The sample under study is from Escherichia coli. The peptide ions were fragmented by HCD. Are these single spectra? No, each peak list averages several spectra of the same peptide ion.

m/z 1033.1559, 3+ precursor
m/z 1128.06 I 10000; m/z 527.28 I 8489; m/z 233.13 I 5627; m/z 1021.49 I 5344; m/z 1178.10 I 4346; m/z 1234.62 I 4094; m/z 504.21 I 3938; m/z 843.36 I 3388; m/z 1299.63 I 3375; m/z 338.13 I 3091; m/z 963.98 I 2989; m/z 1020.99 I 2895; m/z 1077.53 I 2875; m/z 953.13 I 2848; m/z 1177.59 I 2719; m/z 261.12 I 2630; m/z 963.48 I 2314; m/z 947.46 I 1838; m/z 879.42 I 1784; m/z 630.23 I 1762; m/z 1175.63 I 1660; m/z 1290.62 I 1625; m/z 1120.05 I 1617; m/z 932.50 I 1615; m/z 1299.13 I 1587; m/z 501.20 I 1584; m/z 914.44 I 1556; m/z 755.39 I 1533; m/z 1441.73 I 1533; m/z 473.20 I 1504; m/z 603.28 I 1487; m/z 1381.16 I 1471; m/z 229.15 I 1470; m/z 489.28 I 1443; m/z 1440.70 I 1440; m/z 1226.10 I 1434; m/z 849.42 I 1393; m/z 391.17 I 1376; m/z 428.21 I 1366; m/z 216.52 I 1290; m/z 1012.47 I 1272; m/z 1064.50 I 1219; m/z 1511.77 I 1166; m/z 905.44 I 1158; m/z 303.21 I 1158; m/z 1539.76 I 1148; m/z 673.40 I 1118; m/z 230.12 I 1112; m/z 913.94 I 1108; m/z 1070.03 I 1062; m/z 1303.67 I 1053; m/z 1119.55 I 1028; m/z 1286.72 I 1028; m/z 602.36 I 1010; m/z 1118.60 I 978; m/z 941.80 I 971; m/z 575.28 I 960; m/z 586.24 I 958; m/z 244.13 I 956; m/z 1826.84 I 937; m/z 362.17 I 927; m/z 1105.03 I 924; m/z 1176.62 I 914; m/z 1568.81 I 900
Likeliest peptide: Q(-17.03)EPYENVTLDVEEQHQGSVMQALGERK
How sure: firm, 99%
Modified residues: cyclisation to pyroglutamate on Q1
Calculated mass: 3096.4458 Da
Explained intensity: 74%
Cleavages seen: 21 of 26
From protein: Large ribosomal subunit assembly factor BipA (bipA, P0DTT0)
Protein positions: 397-423
Taxon: Escherichia coli
Order taken from the database: Q1-E2, S18-V19, M20-Q21, G24-E25, R26-K27
Ion assignments: 303.21 y(2)+, 489.28 y(4)+, 602.36 y(5)+, 673.40 y(6)+, 932.50 y(8)+, 1118.60 y(10)+, 1175.63 y(11)+, 1303.67 y(12)+, 1440.70 y(13)+, 1568.81 y(14)+, 849.42 y(15)++, 1826.84 y(16)+, 913.94 y(16)++, 963.48 y(17)++, 1020.99 y(18)++, 1077.53 y(19)++, 1128.06 y(20)++, 1177.59 y(21)++, 1234.62 y(22)++, 1299.13 y(23)++, 953.13 y(25)+++, 338.13 b(3)+, 501.20 b(4)+, 630.23 b(5)+, 843.36 b(7)+, 905.44 y(16)-NH3++, 1012.47 y(18)-NH3++, 1119.55 y(20)-NH3++, 1226.10 y(22)-NH3++, 1290.62 y(23)-NH3++, 473.20 a(4)+, 233.13 PY-CO internal, 244.13 GSV internal, 261.12 PY internal, 504.21 PYEN internal, 603.28 PYENV internal, 914.44 y(16)++ iso1, 963.98 y(17)++ iso1, 1021.49 y(18)++ iso1, 1120.05 y(20)-NH3++ iso1, 1178.10 y(21)++ iso1, 1299.63 y(23)++ iso1